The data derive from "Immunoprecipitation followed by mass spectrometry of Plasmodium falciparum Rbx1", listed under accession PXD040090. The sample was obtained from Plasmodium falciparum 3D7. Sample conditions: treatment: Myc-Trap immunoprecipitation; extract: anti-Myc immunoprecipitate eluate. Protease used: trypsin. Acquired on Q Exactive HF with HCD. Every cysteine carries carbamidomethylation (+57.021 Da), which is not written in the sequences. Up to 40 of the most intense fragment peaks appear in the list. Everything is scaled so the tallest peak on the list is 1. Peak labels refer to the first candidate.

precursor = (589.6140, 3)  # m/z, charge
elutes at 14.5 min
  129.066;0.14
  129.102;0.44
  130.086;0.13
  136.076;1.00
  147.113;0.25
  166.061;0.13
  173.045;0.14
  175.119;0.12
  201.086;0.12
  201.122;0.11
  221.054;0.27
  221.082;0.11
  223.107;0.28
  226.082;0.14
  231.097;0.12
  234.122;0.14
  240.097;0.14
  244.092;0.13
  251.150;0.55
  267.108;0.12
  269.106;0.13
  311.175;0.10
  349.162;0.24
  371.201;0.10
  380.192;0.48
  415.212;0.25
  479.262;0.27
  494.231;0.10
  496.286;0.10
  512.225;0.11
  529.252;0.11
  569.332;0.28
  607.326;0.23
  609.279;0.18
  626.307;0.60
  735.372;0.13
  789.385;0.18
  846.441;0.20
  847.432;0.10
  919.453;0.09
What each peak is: 147.11 is y1 +K; 415.21 is y3 +HM; 529.25 is y4 +N; 626.31 is y5 +P; 251.15 is b2 +LH; 380.19 is b3 +E; 479.26 is b4 +V; 607.33 is b5 +Q; 735.37 is b6 +Q; 129.10 is y1-18; 130.09 is y1-17; 512.23 is y4-17; 609.28 is y5-17; 226.08 is internal NE-18; 244.09 is internal NE; 267.11 is internal HE; 269.11 is internal HM; 349.16 is internal PNH; 136.08 is immonium Y
Best hit: LHEVQQNEYPNHMK - 99%
Chemical formula: C76H115N23O24S
Precursor mass error: -0.2 ppm
Source protein: Fumarate hydratase (PF3D7_0927300, Q8I2N6)
Taxon: Plasmodium falciparum
Measured neutral mass: 1765.820 Da